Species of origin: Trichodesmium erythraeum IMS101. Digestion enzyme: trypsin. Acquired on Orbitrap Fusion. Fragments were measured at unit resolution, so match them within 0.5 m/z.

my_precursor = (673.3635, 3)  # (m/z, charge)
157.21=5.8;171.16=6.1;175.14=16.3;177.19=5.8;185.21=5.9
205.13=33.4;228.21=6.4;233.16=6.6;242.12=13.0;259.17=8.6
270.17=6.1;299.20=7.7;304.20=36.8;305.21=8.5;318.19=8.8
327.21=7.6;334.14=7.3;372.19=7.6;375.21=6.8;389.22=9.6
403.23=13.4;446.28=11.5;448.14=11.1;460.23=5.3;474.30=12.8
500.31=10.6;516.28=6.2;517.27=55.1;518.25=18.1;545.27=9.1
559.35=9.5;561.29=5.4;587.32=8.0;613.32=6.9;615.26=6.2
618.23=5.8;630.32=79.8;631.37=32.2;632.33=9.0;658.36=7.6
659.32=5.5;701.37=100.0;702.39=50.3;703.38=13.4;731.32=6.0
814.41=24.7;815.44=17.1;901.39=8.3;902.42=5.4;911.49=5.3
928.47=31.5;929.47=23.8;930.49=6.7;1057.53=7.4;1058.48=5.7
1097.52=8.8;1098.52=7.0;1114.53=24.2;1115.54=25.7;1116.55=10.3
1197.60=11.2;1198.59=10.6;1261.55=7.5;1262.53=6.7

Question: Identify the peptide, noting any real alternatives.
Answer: FGVIGLAVM[Oxidation]GENLALNVER, 99%

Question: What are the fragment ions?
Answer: y1 175.14, y3 403.23, y4 517.27, y4 2+ 259.17, y5 630.32, y6 701.37, y7 814.41, y8 928.47, y9 1057.53, y10 1114.53, y11 1261.55, b2 205.13, b5 474.30, b6 587.32, b7 658.36, y4-NH3 500.31, y5-NH3 613.32, y8-NH3 911.49, y10-NH3 1097.52, a2 177.19, a4 389.22, a5 446.28, a6 559.35, y2 or b3 304.20, y4 isotope 518.25, y6 isotope 702.39, y8 isotope 929.47, y9 isotope 1058.48, y10-NH3 isotope 1098.52, y11 isotope 1262.53

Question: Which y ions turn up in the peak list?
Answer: y1, y3, y4, y5, y6, y7, y8, y9, y10 and y11.

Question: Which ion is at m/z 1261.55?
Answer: The signal at m/z 1261.55 corresponds to y11, namely the last 11 residues (MGENLALNVER), charge 1+.

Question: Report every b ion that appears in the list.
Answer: b2, b5, b6 and b7.

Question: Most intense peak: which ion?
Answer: That's y6 at m/z 701.37, in other words the last 6 residues (ALNVER), charge 1+.